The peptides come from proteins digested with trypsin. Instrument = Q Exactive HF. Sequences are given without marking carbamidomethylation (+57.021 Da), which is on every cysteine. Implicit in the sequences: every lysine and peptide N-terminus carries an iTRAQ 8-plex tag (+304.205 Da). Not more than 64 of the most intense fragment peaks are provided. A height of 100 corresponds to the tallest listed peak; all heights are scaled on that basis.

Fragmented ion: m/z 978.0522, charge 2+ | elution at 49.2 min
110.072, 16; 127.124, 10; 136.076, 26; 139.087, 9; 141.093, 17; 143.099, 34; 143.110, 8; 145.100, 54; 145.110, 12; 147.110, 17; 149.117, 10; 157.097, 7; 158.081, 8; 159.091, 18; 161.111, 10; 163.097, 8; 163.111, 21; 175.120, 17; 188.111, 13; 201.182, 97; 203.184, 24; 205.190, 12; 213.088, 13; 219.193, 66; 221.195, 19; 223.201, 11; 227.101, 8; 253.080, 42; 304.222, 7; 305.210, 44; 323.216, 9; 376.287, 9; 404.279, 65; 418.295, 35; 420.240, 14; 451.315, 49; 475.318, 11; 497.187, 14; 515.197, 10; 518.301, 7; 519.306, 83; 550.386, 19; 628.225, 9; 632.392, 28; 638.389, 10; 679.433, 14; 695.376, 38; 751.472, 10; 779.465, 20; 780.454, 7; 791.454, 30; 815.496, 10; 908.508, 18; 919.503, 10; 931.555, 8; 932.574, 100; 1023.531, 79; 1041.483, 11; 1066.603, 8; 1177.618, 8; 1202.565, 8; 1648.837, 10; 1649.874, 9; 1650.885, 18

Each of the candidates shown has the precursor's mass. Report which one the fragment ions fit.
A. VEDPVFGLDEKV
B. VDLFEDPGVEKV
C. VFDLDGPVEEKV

Candidate B. Matched b and y ions: 4 for A, 11 for B and 5 for C.

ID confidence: 99%
Ions assigned: {"550.386": "y(2)", "679.433": "y(3)", "932.574": "y(6)", "404.279": "b(1)", "519.306": "b(2)", "632.392": "b(3)", "779.465": "b(4)", "908.508": "b(5)", "1023.531": "b(6)", "1177.618": "b(8)", "919.503": "b(11)^2", "376.287": "a(1)", "815.496": "int(PGVEK)"}